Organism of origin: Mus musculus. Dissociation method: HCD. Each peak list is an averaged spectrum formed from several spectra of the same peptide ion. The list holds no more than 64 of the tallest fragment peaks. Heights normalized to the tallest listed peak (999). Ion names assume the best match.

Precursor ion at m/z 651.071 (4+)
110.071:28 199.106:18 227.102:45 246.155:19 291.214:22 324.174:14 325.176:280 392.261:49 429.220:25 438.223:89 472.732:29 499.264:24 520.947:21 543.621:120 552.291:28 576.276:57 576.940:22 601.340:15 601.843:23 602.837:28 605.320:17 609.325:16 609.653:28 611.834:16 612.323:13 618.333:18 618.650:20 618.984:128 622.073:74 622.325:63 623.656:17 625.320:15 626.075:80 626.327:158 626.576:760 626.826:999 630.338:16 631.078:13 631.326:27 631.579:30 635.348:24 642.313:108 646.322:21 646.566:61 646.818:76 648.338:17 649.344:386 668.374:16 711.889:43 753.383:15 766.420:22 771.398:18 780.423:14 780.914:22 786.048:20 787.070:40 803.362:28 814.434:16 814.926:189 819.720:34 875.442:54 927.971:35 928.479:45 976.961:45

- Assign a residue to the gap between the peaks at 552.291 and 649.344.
  The observed gap, 97.053, agrees with the residue mass of proline (P), 97.053.

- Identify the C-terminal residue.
  K, that is, lysine.

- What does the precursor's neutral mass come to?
  A neutral mass of 2600.255 Da follows from (m/z − 1.00728) × 4.

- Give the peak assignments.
  - y1, 291.214
- y2, 392.261
- y3, 552.291
- y4, 649.344
- y4++, 325.176
- y6, 875.442
- y6++, 438.223
- y17+++, 786.048
- b1, 246.155
- b4, 635.348
- b8++, 611.834
- b9++, 668.374
- b10++, 711.889
- b11++, 780.423
- b12+++, 576.276
- b14++, 976.961
- y4-H2O, 631.326
- y6-H2O++, 429.220
- y7-H3PO4++, 472.732
- b11-H2O++, 771.398
- b12-H3PO4++, 814.926
- b14-H3PO4++, 927.971
- precursor-H3PO4++++, 626.576
- precursor-H2O++++, 646.566
- precursor-NH3++++, 646.818
- int(PE-CO), 199.106
- int(PE), 227.102
- immonium H, 110.071
- precursor-H3PO4++++ 13C, 626.826
- b11++ 13C, 780.914
- b14-H3PO4++ 13C, 928.479

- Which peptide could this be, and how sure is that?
  1. [+144.1021]-TFLEGK[+144.1021]EELSHS[+79.9663]PEPC[+57.0215]TK[+144.1021], firm

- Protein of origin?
  Lysine-specific demethylase 5C (Kdm5c, P41230), residues 290 to 307.

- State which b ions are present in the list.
  b1, b4, b8, b9, b10, b11, b12 and b14.

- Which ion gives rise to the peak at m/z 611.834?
  m/z 611.834 corresponds to b8++, i.e. the first 8 residues (TFLEGKEE), charge 2+.

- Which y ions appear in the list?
  y1, y2, y3, y4, y6 and y17.